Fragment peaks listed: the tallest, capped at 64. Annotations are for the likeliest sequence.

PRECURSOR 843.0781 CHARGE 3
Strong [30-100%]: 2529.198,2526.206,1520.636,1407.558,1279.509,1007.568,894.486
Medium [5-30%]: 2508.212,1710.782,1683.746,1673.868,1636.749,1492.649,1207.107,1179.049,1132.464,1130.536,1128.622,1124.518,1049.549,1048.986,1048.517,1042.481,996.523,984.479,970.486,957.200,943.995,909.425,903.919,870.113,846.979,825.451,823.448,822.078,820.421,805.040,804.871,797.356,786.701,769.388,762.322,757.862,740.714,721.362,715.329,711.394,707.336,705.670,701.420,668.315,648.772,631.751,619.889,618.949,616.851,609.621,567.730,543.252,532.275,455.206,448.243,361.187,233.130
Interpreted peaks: y7 823.448 | y8 894.486 | y9 1007.568 | b6 668.315 | b7 797.356 | b10 1132.464 | b11 1279.509 | b12 1407.558 | b13 1520.636 | a13 1492.649
Match: M(ox)VHNGIEYGDM(ox)QLIAEAYSLLK
Assignment confidence: 90%
Other contenders: none close
Mods: oxidation on M1 and oxidation on M11
Calculated monoisotopic mass: 2526.2134 Da
Precursor mass error: -0.4 ppm
Cleavages seen: 8 of 21
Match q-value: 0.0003
Neutral mass: 2526.212 Da

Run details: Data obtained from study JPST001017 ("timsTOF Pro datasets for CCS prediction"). Sample organism: Escherichia coli. The proteins were cleaved with trypsin. The instrument was timsTOF Pro.